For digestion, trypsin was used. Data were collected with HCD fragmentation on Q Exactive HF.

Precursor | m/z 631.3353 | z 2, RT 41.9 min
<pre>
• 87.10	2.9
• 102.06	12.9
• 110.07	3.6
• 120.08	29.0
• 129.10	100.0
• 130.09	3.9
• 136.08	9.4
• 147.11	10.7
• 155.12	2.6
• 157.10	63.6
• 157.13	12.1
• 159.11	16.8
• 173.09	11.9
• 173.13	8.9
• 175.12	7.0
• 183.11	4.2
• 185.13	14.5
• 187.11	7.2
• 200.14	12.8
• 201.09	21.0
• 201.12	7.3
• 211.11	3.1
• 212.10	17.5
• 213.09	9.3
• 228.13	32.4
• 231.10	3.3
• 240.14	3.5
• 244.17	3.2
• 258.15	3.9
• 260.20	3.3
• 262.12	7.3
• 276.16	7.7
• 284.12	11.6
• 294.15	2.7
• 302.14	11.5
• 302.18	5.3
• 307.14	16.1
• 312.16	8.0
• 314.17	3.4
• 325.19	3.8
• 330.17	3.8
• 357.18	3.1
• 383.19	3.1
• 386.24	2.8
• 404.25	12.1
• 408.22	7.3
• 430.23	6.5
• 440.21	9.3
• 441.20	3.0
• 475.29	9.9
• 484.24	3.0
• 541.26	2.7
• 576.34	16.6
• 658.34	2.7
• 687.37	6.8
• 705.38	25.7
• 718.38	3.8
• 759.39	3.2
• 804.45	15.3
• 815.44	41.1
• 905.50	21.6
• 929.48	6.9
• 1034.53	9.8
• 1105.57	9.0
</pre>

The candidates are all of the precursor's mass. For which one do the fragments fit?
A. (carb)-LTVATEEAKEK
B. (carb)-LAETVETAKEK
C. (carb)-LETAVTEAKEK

The answer is B. The b and y ion matches total 8 for A, 13 for B and 9 for C.

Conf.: fairly high, 90%
Ions assigned:
147.11 → y1
276.16 → y2
404.25 → y3
475.29 → y4
576.34 → y5
705.38 → y6
804.45 → y7
905.50 → y8
1034.53 → y9
1105.57 → y10
157.10 → b1
228.13 → b2
357.18 → b3
130.09 → y1-NH3
258.15 → y2-H2O
386.24 → y3-H2O
687.37 → y6-H2O
440.21 → b4-H2O
129.10 → a1
200.14 → a2
173.09 → internal TA
173.13 → internal TV-CO
183.11 → internal TV-H2O
201.09 → internal AE
201.12 → internal TV
213.09 → internal ET-H2O
231.10 → internal ET
284.12 → internal AET-H2O
302.14 → internal AET
312.16 → internal ETV-H2O
330.17 → internal ETV
430.23 → internal ETAK
102.06 → immonium E